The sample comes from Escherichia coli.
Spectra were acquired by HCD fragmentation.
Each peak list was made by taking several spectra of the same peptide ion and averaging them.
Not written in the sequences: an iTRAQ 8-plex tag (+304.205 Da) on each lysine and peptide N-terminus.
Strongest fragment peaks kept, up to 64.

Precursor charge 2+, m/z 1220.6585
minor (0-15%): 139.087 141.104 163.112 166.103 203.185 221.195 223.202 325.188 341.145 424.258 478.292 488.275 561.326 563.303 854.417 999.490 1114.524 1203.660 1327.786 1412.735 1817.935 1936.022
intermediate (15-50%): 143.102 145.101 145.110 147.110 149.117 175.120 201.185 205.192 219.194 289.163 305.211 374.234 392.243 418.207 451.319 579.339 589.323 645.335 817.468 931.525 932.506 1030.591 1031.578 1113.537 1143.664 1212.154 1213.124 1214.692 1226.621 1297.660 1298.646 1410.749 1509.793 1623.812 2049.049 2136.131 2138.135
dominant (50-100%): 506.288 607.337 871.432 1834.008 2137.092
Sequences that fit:
1. SNTPLNVLALNQPENIENR [0.99]
PTMs: only the fixed ones
Backbone bonds with an ion: 15 of 18
From protein: Penicillin-binding protein activator LpoA (lpoA, P45464)
Residues: 398-416
Taxon: Escherichia coli
What each peak is:
607.337 → b3+
506.288 → b2+
1834.008 → y16+
871.432 → y7+
392.243 → b1+
289.163 → y2+
1212.154 → precursor-NH3++
931.525 → b6+
579.339 → a3+
1297.660 → y11+
589.323 → b3-H2O+
175.120 → y1+
1113.537 → y9+
1226.621 → y10+
1410.749 → y12+
1143.664 → b8+
1030.591 → b7+
645.335 → y5+
1298.646 → y11+ 13C
1509.793 → y13+
1214.692 → b9+
817.468 → b5+
418.207 → y3+
305.211 → cleaved tag
2049.049 → y18+
1031.578 → b7+ 13C
325.188 → int PLN
341.145 → int PEN
999.490 → y8+
1114.524 → y9+ 13C
424.258 → int PLNV
478.292 → a2+
854.417 → y7-NH3+
488.275 → b2-H2O+
1327.786 → b10+